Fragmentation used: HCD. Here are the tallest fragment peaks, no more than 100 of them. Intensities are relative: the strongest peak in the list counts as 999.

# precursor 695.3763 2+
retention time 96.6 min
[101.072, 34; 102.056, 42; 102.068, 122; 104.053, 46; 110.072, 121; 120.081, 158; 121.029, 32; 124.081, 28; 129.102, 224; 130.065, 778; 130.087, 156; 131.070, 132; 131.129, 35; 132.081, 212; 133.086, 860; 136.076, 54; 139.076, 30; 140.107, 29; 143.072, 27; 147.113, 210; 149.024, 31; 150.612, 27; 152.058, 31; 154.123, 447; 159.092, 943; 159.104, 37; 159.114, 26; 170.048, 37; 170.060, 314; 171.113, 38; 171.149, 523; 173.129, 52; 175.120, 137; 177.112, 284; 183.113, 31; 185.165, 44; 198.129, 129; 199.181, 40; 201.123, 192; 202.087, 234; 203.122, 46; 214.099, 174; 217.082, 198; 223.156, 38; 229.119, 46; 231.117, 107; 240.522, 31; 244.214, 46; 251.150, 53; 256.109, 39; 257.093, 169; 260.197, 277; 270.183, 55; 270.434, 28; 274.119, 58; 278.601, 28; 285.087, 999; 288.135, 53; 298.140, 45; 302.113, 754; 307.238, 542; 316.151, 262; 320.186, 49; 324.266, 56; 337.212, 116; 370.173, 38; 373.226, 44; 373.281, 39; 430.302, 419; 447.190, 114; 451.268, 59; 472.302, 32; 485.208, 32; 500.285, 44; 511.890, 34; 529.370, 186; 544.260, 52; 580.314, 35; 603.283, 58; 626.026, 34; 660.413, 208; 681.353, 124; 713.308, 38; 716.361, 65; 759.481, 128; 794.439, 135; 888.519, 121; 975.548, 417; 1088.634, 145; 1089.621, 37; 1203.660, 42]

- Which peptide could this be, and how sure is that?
  #1 WDISEVMVGLLK (confidence 99%)

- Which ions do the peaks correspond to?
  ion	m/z
y1	147.113
y2	260.197
y3	373.281
y4	430.302
y5	529.370
y6	660.413
y7	759.481
y8	888.519
y9	975.548
y10	1088.634
y11	1203.660
b2	302.113
y1-H2O	129.102
y1-NH3	130.087
a2	274.119
VGL internal	270.183
MVG internal	288.135
DIS-H2O internal	298.140
DIS internal	316.151
SEVM internal	447.190
E immonium	102.056
M immonium	104.053
W immonium	159.092

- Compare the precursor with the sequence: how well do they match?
  Calculated m/z 695.3760 implies an error of +0.5 ppm.

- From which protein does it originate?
  Retinol dehydrogenase 14 (RDH14, Q9HBH5), residues 325 to 336.

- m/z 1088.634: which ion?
  What appears at m/z 1088.634 is y10, namely the last 10 residues (ISEVMVGLLK), charge 1+.